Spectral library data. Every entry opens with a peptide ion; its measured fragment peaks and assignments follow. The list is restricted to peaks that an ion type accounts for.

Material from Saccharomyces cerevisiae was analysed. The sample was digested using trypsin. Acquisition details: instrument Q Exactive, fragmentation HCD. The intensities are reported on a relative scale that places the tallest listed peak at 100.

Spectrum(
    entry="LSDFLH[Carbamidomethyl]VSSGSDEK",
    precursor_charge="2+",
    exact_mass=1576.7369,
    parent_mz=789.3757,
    mzs=[120.080, 129.102, 130.086, 147.112, 173.128, 201.123, 258.144, 276.154, 298.139, 316.149, 350.134, 391.182, 455.240, 478.212, 535.234, 631.802, 689.316, 709.298, 723.826, 732.833, 770.380, 780.368, 780.871, 808.362, 869.450, 956.478, 1002.445, 1115.537, 1187.567, 1284.581, 1302.598, 1403.638, 1431.638, 1432.641],
    intensities=[15, 55, 36, 44, 5, 7, 100, 69, 6, 15, 6, 8, 6, 4, 10, 29, 6, 6, 5, 29, 30, 22, 27, 6, 17, 12, 15, 6, 4, 12, 71, 5, 27, 34],
    ion=["F immonium", "y1-H2O", "y1-NH3", "y1", "a2", "b2", "y2-H2O", "y2", "b3-H2O", "b3", "internal SDF", "y3", "internal FLH[Carbamidomethyl]", "y4", "y5", "y11++", "y12++", "y7", "y13-H2O++", "y13++", "b6", "parent-H2O++", "parent-H2O++ M+1", "y8", "b7", "b8", "y9", "y10", "b11", "b12-H2O", "b12", "a13", "b13", "b13 M+1"]
)
Confidence: 90%

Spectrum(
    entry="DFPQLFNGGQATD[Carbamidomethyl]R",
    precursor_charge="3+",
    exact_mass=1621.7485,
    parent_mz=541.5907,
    mzs=[120.080, 175.118, 198.122, 226.117, 235.106, 263.101, 315.151, 339.201, 347.164, 448.211, 486.266, 501.237, 519.248, 583.282, 630.278, 647.305, 704.330, 761.346, 875.390],
    intensities=[95, 17, 6, 64, 100, 5, 7, 38, 11, 66, 11, 6, 86, 7, 19, 10, 11, 24, 10],
    ion=["F immonium", "y1", "internal PQ-CO", "internal PQ", "a2", "b2", "y5-H2O++", "internal PQL", "y2", "y3", "internal FPQL", "y4-H2O", "y4", "b5-H2O", "y5-NH3", "y5", "y6", "y7", "y8"]
)
Confidence: 90%

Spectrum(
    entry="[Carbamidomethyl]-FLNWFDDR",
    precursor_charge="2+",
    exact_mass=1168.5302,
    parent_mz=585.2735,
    mzs=[120.080, 158.091, 159.090, 175.118, 177.101, 273.117, 273.133, 290.144, 290.184, 301.127, 318.179, 405.169, 432.221, 448.194, 535.211, 552.238, 738.315, 835.331, 852.357, 948.418, 965.439],
    intensities=[10, 2, 2, 23, 100, 3, 4, 31, 63, 4, 6, 4, 4, 2, 2, 10, 13, 11, 40, 2, 10],
    ion=["F immonium", "y1-NH3", "W immonium", "y1", "a1", "y2-NH3", "internal NW-CO", "y2", "a2", "internal NW", "b2", "y3", "b3", "internal NWF", "y4-NH3", "y4", "y5", "y6-NH3", "y6", "y7-NH3", "y7"]
)
Confidence: 85%

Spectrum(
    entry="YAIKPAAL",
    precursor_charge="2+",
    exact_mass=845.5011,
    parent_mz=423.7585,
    mzs=[132.102, 136.076, 141.102, 169.097, 203.139, 207.113, 226.155, 235.107, 240.134, 242.186, 274.176, 297.192, 313.223, 353.218, 368.229, 371.228, 410.275, 499.323, 612.408, 683.443, 715.416],
    intensities=[14, 100, 6, 21, 7, 47, 2, 17, 28, 4, 2, 4, 2, 2, 10, 60, 1, 15, 6, 7, 2],
    ion=["y1", "Y immonium", "internal PA-CO", "internal PA", "y2", "a2", "internal KP", "b2", "internal PAA", "internal IK", "y3", "internal KPA", "internal AIK", "y4-H2O", "internal KPAA", "y4", "internal AIKP", "y5", "y6", "y7", "b7"]
)
Confidence: 99%